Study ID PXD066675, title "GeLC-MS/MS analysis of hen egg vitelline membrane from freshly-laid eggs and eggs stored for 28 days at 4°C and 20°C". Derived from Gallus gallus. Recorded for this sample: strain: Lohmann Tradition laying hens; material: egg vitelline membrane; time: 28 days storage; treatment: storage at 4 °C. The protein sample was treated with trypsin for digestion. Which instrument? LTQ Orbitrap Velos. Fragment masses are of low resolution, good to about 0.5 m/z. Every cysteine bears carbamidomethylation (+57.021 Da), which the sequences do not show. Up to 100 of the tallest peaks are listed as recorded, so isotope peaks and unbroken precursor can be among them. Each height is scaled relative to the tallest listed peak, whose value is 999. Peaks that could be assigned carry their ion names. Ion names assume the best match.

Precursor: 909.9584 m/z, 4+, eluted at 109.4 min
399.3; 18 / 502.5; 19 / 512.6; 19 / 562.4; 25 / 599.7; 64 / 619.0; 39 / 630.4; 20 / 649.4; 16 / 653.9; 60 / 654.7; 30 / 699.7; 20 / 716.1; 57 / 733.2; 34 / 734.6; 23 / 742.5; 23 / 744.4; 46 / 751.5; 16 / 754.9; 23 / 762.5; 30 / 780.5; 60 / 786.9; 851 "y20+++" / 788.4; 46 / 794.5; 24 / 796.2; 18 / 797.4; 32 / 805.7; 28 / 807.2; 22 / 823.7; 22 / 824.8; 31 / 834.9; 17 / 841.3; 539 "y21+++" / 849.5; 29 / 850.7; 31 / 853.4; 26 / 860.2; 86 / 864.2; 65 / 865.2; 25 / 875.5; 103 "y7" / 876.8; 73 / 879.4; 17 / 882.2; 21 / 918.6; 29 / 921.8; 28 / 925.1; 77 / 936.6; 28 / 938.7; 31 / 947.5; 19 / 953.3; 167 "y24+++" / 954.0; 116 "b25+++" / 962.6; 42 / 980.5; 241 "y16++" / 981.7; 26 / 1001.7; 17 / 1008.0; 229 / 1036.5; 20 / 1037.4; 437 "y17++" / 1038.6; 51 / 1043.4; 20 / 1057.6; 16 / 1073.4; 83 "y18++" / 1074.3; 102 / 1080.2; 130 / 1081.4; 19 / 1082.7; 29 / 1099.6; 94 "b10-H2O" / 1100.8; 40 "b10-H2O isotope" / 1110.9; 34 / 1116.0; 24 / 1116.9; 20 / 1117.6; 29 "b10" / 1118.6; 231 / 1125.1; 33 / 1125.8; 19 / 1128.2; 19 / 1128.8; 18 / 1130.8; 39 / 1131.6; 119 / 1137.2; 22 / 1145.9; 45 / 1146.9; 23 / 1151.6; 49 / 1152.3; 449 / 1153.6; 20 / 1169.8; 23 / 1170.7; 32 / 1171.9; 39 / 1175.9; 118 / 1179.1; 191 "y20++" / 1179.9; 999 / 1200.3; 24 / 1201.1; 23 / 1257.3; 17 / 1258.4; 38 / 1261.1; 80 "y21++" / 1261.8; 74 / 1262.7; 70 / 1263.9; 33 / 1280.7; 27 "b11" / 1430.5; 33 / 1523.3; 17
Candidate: IATDESYSSYYPDADYPLVKVLRDPIYVEVR
ID confidence: 0.99
Lower-ranked matches: none
Calculated monoisotopic mass: 3635.8035 Da
Precursor neutral mass: 3635.804 Da
Order not fixed by the main ion series: I1-Y7, S8-Y10, P12-D13, Y16-D24, I26-R31